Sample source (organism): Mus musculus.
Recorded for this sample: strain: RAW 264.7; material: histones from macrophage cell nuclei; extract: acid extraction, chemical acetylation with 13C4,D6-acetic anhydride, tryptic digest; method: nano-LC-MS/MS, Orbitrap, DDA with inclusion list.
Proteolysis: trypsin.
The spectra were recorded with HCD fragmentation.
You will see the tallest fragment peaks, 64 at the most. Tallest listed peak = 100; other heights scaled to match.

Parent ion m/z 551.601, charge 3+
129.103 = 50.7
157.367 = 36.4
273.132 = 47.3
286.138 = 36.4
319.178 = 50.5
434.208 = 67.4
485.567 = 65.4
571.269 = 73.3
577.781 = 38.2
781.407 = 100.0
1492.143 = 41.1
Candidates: {"TPHYGSQTPLHDGSR": "90%"}
Formula: C70H105N23O24
Monoisotopic mass: 1651.7703 Da
Share of listed intensity explained: 54%
From protein: Transcription elongation factor SPT5 (Supt5h, O55201)
Residues: 793-807
Species: Mus musculus
Neutral mass: 1651.781 Da
Peak labels:
286.138: y5++
319.178: y3+
434.208: y4+
571.269: y5+
781.407: y7+